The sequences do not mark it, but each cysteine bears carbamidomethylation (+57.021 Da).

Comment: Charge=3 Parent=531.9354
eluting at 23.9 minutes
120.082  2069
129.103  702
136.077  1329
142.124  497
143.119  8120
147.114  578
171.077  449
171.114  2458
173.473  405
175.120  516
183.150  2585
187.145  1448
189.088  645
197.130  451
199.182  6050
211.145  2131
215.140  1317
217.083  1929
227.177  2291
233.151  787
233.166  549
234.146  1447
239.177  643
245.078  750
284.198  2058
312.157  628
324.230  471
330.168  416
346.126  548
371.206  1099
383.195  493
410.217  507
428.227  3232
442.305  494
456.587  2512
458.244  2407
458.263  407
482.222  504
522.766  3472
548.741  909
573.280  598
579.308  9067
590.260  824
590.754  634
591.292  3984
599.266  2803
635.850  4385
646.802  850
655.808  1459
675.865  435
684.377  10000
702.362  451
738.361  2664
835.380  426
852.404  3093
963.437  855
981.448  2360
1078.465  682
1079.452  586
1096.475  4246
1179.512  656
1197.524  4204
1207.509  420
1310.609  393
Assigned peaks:
147.114  y1 +K
234.146  y2 +S
371.206  y3 +H
428.227  y4 +G
591.292  y5 +Y
738.361  y6 +F
852.404  y7 +N
981.448  y8 +E
1096.475  y9 +D
548.741  y9^2+
1197.524  y10 +T
599.266  y10^2+
1310.609  y11 +L
655.808  y11^2+
171.114  b2 +GL
284.198  b3 +I
129.103  y1-H2O
410.217  y4-H2O
573.280  y5-H2O
835.380  y7-NH3
963.437  y8-H2O
482.222  y8-H2O^2+
1078.465  y9-H2O
1079.452  y9-NH3
1179.512  y10-H2O
590.260  y10-H2O^2+
590.754  y10-NH3^2+
646.802  y11-H2O^2+
143.119  a2
187.145  LT-CO internal
189.088  TD-CO internal
197.130  LT-H2O internal
199.182  LI-CO internal
215.140  LT internal
217.083  TD internal
227.177  LI internal
245.078  DE internal
312.157  LTD-H2O internal
330.168  LTD internal
346.126  TDE internal
120.082  immonium F
136.077  immonium Y
Likeliest peptide: GLILTDENFYGHSK, probability 99%
PTMs: none | Molecular formula: C72H108N18O23 | Theoretical neutral mass: 1592.7835 Da | Precursor error: +0.6 ppm | Explained intensity: 63% | Observed mass: 1592.784 Da | Residues the ladder does not order: G1-L2

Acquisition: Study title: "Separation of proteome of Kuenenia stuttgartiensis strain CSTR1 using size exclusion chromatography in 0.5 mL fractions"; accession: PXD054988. Sample species: Candidatus Kuenenia stuttgartensis. Conditions of this sample: run type: fraction series; strain: CSTR1; material: cell extract; extract: size exclusion fraction F18 (0.5 mL); fraction: F18. Cleavage enzyme: trypsin. Acquisition: HCD on Orbitrap Fusion.